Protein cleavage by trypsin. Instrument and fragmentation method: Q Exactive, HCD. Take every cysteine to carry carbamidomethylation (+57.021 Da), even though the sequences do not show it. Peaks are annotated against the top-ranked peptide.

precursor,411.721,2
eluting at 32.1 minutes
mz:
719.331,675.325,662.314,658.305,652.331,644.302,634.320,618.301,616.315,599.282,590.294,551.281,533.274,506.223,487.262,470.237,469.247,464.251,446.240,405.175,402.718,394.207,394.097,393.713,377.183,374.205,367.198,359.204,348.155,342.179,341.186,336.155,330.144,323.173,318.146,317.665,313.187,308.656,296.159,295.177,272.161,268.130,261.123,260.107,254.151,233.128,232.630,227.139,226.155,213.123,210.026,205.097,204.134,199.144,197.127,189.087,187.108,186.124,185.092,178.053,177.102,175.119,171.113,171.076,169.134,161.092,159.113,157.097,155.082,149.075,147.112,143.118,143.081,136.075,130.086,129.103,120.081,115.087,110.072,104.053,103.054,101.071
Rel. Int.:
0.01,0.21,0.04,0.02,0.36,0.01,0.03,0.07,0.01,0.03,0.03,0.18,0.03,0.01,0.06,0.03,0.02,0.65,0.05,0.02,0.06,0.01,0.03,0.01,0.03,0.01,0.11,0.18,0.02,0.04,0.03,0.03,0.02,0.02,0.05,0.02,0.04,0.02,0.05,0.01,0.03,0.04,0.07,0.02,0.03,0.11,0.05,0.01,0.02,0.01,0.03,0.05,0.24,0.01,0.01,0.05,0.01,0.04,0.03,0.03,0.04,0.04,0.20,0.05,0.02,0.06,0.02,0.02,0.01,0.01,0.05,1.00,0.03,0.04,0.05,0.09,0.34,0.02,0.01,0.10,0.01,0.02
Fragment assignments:
147.112	y1 +K
204.134	y2 +G
367.198	y3 +Y
464.251	y4 +P
232.630	y4^2
551.281	y5 +S
652.331	y6 +T
171.113	b2 +GL
272.161	b3 +T
129.103	y1-H2O
130.086	y1-NH3
186.124	y2-H2O
187.108	y2-NH3
446.240	y4-H2O
533.274	y5-H2O
634.320	y6-H2O
317.665	y6-H2O^2
374.205	y7-H2O^2
254.151	b3-H2O
341.186	b4-H2O
143.118	a2
402.718	parent-H2O^2
157.097	internal-SP-CO
161.092	internal-TS-CO
171.076	internal-TS-H2O
185.092	internal-SP
189.087	internal-TS
233.128	internal-PY-CO
261.123	internal-PY
318.146	internal-PYG
330.144	internal-SPY-H2O
348.155	internal-SPY
405.175	internal-SPYG
136.075	imm Y
Hits:
1) GLTSPYGK [99%]
PTMs: none
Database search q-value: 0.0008